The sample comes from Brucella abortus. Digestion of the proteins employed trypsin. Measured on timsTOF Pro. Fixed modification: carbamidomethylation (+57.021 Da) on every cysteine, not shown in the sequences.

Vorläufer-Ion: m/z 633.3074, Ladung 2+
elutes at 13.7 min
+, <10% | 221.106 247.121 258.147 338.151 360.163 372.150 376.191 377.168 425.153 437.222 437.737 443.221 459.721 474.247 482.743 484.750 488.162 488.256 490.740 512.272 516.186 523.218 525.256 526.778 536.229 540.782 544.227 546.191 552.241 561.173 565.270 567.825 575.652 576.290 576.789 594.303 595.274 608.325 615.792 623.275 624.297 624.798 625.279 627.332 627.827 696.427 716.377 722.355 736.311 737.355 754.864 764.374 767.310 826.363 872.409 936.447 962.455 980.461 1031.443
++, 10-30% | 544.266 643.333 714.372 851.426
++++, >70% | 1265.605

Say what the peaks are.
{"443.22": "y3", "544.27": "y4", "643.33": "y5", "714.37": "y6", "851.43": "y7", "980.46": "y8", "490.74": "y8(2+)", "552.24": "b5", "623.28": "b6", "722.36": "b7", "962.46": "y8-H2O", "258.15": "a3", "624.30": "precursor-H2O(2+)", "624.80": "precursor-NH3(2+)", "1265.61": "precursor"}

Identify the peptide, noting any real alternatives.
DAVEHAVTMHR, firm